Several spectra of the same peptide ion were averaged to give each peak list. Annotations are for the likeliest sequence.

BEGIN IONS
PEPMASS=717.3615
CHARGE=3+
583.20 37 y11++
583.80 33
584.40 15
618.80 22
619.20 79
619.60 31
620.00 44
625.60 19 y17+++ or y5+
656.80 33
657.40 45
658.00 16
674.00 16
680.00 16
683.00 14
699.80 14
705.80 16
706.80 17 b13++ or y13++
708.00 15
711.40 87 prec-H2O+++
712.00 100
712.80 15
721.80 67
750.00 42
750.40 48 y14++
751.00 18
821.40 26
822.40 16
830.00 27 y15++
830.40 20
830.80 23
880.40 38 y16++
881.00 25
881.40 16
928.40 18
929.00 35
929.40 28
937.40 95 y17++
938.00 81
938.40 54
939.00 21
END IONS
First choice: LYNTC(cam)SVFGPDGTLLVTHR
Confidence: high
Calculated mass: 2149.0626 Da
Species: Danio rerio
Order not shown by the fragments: L1-Y2, S6-F8, G9-R19

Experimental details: Sample origin: Danio rerio. Fragmentation mode: CID. Fragment tolerance: 0.5 m/z.